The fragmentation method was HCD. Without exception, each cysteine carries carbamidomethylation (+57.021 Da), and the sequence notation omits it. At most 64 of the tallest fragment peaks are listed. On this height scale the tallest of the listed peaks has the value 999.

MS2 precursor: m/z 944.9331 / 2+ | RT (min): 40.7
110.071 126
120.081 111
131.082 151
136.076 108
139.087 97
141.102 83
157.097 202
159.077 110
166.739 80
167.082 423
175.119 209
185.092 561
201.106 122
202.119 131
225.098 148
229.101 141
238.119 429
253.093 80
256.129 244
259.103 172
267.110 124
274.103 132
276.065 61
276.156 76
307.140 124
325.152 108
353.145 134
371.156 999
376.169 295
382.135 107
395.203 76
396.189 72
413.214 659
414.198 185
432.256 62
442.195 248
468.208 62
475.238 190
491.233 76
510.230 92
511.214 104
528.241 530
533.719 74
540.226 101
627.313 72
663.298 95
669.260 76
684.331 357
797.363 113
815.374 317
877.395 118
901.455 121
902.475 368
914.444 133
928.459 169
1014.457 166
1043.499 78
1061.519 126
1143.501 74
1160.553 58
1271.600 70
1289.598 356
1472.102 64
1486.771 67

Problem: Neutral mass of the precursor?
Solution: 1887.852 Da, calculated as (m/z − 1.00728) × 2.

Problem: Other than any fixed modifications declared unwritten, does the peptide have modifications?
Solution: Yes, modified as follows: deamidation on N15.

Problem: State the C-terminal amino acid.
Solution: Lysine, written K.

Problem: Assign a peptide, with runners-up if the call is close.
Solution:
- SAPSADAPMFVMGVN[+0.9840]HEK, very high, 99%

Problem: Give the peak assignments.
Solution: 371.156 -> PSAD internal, 413.214 -> y3, 185.092 -> PS internal, 528.241 -> y4, 238.119 -> b3-H2O, 167.082 -> PS-H2O internal, 684.331 -> y6, 1289.598 -> y11, 815.374 -> y7, 376.169 -> PMF internal, 442.195 -> PSADA internal, 256.129 -> b3, 157.097 -> GV internal, 475.238 -> PMFV internal, 414.198 -> b5, 131.082 -> a2, 225.098 -> N[+0.9840]H-CO internal, 229.101 -> PM internal, 914.444 -> y8, 274.103 -> SAD internal, 1061.519 -> y9, 110.071 -> imm H, 267.110 -> HE internal, 201.106 -> PM-CO internal, 797.363 -> y7-H2O, 120.081 -> imm F, 159.077 -> b2, 325.152 -> b4-H2O, 382.135 -> N[+0.9840]HE internal, 511.214 -> b6-H2O, 663.298 -> PMFVMG internal, 510.230 -> y4-H2O, 253.093 -> N[+0.9840]H internal, 1043.499 -> y9-H2O, 276.156 -> y2, 395.203 -> y3-H2O, 396.189 -> b5-H2O, 627.313 -> y5, 1271.600 -> y11-H2O

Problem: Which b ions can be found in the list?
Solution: b2, b3 and b5.

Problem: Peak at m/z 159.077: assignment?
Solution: You are looking at b2 at m/z 159.077, which corresponds to the first 2 residues (SA), charge 1+.

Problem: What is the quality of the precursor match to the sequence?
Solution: The calculated m/z is 944.9320, so the error is +1.1 ppm.

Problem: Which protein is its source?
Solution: Glyceraldehyde-3-phosphate dehydrogenase (GAPDH, P04406), residues 122 to 139.